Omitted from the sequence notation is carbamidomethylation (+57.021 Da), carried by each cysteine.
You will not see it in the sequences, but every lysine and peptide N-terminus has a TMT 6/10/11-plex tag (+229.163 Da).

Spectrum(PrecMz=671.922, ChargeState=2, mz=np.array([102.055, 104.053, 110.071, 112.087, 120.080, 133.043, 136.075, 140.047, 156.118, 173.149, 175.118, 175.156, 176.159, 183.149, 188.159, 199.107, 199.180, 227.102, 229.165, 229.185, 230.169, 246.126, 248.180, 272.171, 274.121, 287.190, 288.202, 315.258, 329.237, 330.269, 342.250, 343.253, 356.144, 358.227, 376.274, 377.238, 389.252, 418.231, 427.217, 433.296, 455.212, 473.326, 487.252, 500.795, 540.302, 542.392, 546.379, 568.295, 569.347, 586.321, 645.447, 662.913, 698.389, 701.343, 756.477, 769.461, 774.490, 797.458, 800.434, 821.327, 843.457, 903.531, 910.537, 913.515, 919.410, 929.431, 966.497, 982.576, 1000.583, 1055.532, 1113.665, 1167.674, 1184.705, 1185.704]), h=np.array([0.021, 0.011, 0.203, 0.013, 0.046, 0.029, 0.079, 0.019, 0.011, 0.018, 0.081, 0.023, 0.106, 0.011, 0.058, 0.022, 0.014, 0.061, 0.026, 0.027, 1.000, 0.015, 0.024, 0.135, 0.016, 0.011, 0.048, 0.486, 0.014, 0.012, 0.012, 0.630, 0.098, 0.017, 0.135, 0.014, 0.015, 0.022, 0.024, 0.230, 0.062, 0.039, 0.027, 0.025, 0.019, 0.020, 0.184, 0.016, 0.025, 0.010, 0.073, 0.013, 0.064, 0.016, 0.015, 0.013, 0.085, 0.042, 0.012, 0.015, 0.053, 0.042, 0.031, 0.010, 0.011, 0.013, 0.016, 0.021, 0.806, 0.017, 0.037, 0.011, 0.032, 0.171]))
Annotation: 102.06 imm(E) | 199.11 internal PE-CO | 227.10 internal PE | 230.17 tag ion | 315.26 a1 | 343.25 b1 | 356.14 internal PEE | 376.27 y1 | 433.30 y2 | 455.21 internal PEEV | 500.80 y7(2+) | 546.38 y3 | 568.30 internal PEEVL | 569.35 b3 | 645.45 y4 | 662.91 prec-H2O(2+) | 698.39 b4 | 756.48 y5-H2O | 769.46 a5 | 774.49 y5 | 797.46 b5 | 903.53 y6 | 910.54 b6 | 982.58 y7-H2O | 1000.58 y7
Candidate peptides:
1. IPEEVLGK | secure, 99%
Calculated mass: 1341.8273 Da; Share of listed intensity explained: 71%; Backbone bonds with an ion: 7 of 7; Source protein: mitogen-activated protein kinase kinase (NEMVEDRAFT_v1g237148, A7SDX6); Order not fixed by the main ion series: none

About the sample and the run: Sampled organism(s): Nematostella vectensis. The sample: material: decellularized mesoglea (extracellular matrix). The protease used was trypsin. Instrument used: Q Exactive.